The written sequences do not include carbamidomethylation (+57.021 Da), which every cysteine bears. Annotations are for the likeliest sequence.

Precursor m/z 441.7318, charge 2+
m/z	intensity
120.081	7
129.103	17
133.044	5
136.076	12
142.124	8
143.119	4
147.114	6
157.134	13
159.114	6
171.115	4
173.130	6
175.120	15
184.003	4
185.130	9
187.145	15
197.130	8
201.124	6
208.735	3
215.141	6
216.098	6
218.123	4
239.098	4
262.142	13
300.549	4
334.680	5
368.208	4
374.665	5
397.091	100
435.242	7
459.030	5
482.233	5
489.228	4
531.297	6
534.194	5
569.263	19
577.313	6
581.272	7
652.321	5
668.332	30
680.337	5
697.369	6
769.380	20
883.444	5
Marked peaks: 129.103: y1-18 | 136.076: Imm-Y | 147.114: y1 | 187.145: a2 | 197.130: b2-18 | 215.141: b2 | 262.142: y2 | 482.233: y4 | 569.263: y5 | 668.332: y6 | 769.380: y7
Candidate sequences:
* ITVSGYDK [confident]
Modifications: none
Formula: C39H63N9O14
Cleavages seen: 6 of 7
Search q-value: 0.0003
Order not fixed by the main ion series: G5-Y6

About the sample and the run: Source species: Arabidopsis thaliana. The study asks how the Arabidopsis circadian clock keeps a near-24 h period across ambient temperatures, focusing on the clock repressors TOC1 and PRR5 and their temperature-dependent ubiquitination and degradation by the E3 ligase LKP2. Cleavage enzyme: trypsin. Note that the data were acquired on Orbitrap Exploris 480 with HCD fragmentation.